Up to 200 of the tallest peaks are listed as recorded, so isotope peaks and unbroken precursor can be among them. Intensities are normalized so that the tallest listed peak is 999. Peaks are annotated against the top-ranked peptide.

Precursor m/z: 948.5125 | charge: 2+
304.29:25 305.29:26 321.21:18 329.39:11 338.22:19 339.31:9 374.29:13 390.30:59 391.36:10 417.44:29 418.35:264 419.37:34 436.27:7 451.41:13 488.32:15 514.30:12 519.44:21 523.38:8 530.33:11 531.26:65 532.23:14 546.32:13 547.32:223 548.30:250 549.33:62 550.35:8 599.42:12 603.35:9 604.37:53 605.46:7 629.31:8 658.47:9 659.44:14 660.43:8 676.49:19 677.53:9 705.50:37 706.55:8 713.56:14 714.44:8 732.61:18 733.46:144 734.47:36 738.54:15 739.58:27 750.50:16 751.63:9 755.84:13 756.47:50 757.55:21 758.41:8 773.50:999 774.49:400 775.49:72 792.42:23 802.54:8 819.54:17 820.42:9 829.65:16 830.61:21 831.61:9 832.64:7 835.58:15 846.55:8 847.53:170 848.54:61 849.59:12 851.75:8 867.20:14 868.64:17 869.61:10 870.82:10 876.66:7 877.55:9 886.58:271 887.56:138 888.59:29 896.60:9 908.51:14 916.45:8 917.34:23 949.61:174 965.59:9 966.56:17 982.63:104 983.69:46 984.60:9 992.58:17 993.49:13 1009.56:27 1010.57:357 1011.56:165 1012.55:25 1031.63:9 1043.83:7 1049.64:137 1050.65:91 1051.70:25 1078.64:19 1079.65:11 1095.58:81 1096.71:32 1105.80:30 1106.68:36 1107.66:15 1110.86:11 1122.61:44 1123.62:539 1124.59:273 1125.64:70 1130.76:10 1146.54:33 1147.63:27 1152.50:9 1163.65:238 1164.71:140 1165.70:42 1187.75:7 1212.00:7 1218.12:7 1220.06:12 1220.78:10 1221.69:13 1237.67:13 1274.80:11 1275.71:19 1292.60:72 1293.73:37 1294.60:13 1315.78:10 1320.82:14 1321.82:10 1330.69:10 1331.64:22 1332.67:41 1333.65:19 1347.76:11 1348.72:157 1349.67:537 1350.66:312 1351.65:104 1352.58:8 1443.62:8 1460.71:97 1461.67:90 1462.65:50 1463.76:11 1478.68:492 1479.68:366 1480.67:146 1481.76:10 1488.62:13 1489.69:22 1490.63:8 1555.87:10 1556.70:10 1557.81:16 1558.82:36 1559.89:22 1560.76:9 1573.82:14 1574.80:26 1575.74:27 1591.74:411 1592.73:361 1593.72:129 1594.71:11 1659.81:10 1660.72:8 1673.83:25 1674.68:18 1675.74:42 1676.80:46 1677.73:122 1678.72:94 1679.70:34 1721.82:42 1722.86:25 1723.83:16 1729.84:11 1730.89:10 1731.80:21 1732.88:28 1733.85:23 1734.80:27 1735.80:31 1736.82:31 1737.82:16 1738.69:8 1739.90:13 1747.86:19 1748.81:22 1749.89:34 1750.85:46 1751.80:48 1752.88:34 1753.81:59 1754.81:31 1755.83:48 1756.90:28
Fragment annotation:
773.50	y(6)
1123.62	b(7)
1349.67	y(11)
1478.68	y(12)
774.49	y(6) M+1
1479.68	y(12) M+1
1010.57	b(6)
1350.66	y(11) M+1
1124.59	b(7) M+1
886.58	y(7)
418.35	b(1)
548.30	y(4)
1163.65	y(9)
547.32	b(2)
847.53	b(5)
1011.56	b(6) M+1
1348.72	b(9)
733.46	b(4)
1164.71	y(9) M+1
887.56	y(7) M+1
1049.64	y(8)
982.63	a(6)
1460.71	y(12)-H2O
1050.65	y(8) M+1
1461.67	y(12)-H2O M+1
1095.58	a(7)
1292.60	y(10)
531.26	y(4)-NH3
549.33	y(4) M+1
848.54	b(5) M+1
390.30	a(1)
604.37	b(3)
756.47	y(6)-NH3
1721.82	b(12)
1332.67	y(11)-NH3
1293.73	y(10) M+1
705.50	a(4)
1106.68	b(7)-NH3
1558.82	b(11)
734.47	b(4) M+1
419.37	b(1) M+1
1146.54	y(9)-NH3
1147.63	y(9)-NH3 M+1
1722.86	b(12) M+1
1559.89	b(11) M+1
757.55	y(6)-NH3 M+1
519.44	a(2)
1333.65	y(11)-NH3 M+1
1107.66	b(7)-NH3 M+1
532.23	y(4)-NH3 M+1
605.46	b(3) M+1
Putative peptide: (itraq8)-IEGENYLPQPIYR, very strong, 99%
Mods: an iTRAQ 8-plex tag on the N-terminus
Monoisotopic mass: 1895.0096 Da
Error: +0.5 ppm
Intensity explained: 66%
Measured neutral mass: 1895.010 Da

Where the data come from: Material from Rattus rattus was analysed. Experimental condition: material: INS-1E insulinoma cells; strain: INS-1E. Digestion enzyme: trypsin. Instrument: LTQ Orbitrap Velos (fragmentation by CID). Fragments were measured at unit resolution, so match them within 0.5 m/z.